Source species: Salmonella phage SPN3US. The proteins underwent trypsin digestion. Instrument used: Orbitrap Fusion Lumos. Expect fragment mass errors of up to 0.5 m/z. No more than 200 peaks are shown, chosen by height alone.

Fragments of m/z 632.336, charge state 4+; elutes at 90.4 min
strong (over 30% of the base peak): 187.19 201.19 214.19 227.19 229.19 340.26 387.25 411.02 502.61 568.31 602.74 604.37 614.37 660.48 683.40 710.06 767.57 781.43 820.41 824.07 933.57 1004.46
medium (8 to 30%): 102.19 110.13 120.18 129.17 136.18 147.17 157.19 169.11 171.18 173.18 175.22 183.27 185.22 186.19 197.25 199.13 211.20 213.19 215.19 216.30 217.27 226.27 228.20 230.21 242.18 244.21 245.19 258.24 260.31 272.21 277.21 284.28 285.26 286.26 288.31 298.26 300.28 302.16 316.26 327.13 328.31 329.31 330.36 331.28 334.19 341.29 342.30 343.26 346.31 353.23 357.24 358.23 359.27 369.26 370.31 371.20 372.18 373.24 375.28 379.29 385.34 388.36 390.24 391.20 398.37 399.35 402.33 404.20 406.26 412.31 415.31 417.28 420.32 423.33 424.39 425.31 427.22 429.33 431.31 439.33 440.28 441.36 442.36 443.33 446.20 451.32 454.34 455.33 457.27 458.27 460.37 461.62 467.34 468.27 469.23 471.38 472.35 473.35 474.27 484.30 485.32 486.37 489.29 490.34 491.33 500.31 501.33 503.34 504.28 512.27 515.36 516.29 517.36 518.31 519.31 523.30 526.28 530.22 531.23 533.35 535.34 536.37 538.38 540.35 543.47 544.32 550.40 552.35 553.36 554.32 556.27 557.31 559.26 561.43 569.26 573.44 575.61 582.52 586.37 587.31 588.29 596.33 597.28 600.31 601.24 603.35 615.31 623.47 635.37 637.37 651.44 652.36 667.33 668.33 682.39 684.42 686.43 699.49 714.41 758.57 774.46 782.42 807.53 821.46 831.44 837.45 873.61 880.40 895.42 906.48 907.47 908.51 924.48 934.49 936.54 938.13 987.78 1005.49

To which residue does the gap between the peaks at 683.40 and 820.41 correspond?
Subtraction gives 137.01, which matches the residue mass of histidine (H) (137.06).

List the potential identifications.
VNPELVEVLDVDSLAIHEEHLR - confident, 99%

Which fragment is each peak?
175.22 y1, 288.31 y2, 425.31 y3, 554.32 y4, 683.40 y5, 820.41 y6, 933.57 y7, 1004.46 y8, 660.48 y11++, 710.06 y12++, 767.57 y13++, 824.07 y14++, 873.61 y15++, 214.19 b2, 553.36 b5, 781.43 b7, 604.37 b11++, 110.13 immonium H, 684.42 y5 M+1, 782.42 b7 M+1, 821.46 y6 M+1, 934.49 y7 M+1, 1005.49 y8 M+1

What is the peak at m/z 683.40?
That's y5 at m/z 683.40, in other words the last 5 residues (EEHLR), charge 1+.

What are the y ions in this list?
y1, y2, y3, y4, y5, y6, y7, y8, y11, y12, y13, y14 and y15.

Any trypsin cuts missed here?
None present.

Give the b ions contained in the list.
b2, b5, b7 and b11.